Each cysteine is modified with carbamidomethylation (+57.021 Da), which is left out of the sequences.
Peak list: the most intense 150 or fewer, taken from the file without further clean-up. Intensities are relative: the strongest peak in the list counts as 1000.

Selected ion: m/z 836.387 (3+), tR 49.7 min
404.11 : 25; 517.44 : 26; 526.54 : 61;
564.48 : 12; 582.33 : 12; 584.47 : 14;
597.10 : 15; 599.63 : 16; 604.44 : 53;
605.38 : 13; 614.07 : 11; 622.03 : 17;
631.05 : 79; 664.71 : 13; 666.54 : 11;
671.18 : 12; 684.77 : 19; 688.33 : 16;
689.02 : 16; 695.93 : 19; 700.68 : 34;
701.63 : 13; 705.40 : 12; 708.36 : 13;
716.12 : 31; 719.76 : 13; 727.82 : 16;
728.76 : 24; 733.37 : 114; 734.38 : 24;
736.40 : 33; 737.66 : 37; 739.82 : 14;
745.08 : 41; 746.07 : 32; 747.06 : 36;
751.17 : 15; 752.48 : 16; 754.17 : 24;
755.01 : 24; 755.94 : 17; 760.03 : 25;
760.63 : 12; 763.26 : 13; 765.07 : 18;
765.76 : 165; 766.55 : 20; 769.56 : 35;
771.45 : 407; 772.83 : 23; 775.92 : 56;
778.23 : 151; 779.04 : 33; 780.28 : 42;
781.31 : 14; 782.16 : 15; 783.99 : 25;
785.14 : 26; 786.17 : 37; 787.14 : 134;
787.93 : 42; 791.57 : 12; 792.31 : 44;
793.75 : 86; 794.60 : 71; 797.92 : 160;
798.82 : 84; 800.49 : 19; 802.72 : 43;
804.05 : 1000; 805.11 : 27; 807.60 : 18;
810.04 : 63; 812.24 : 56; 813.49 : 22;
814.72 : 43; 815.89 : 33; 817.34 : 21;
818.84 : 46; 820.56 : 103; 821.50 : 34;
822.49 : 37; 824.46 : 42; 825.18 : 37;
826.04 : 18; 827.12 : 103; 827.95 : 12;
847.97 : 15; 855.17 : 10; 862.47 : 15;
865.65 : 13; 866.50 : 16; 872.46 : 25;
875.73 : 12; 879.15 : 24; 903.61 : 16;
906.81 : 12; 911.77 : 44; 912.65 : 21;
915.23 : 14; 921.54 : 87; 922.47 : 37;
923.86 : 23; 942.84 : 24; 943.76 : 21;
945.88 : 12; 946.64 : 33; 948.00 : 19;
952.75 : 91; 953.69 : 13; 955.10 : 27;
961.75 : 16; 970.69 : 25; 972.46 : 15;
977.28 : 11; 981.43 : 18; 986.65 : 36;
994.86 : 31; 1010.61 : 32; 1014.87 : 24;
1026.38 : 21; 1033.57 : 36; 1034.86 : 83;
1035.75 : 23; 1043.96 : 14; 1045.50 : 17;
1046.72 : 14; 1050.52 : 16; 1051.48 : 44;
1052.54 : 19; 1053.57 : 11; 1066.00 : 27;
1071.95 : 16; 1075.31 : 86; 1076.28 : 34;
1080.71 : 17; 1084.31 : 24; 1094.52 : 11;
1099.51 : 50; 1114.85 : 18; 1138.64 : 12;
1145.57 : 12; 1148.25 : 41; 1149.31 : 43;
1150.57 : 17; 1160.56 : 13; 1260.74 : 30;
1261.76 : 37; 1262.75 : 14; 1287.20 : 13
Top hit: LVKEES[Phospho]ARSS[Phospho]PELTSESLTQR
Confidence: possible
Alternatives: LVKEESARS[Phospho]S[Phospho]PELTSESLTQR (unlikely); LVKEES[Phospho]ARS[Phospho]SPELTSESLTQR (unlikely)
Positional isomers that this scan does not fully resolve.
Measured neutral mass: 2506.139 Da
Fragment ions (top candidate):
ion	m/z
y4	517.44
y5	604.44
y5 isotope	605.38
y6	733.37
y6 isotope	734.38
b13-H3PO4²⁺	745.08
y19³⁺	765.76
y14-H3PO4²⁺	787.14
b13²⁺	793.75
precursor-H3PO4³⁺	804.05
y7	820.56
y7 isotope	821.50
y14-H2O²⁺	827.12
y8	921.54
y8 isotope	922.47
b16²⁺	952.75
y9 or y18-H3PO4²⁺	1034.86
y18-H2O²⁺	1075.31
y11	1260.74

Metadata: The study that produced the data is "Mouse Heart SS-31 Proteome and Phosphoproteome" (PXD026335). Sample from Mus musculus. The digestion used trypsin. Fragmentation mode: CID. Expect fragment mass errors of up to 0.5 m/z.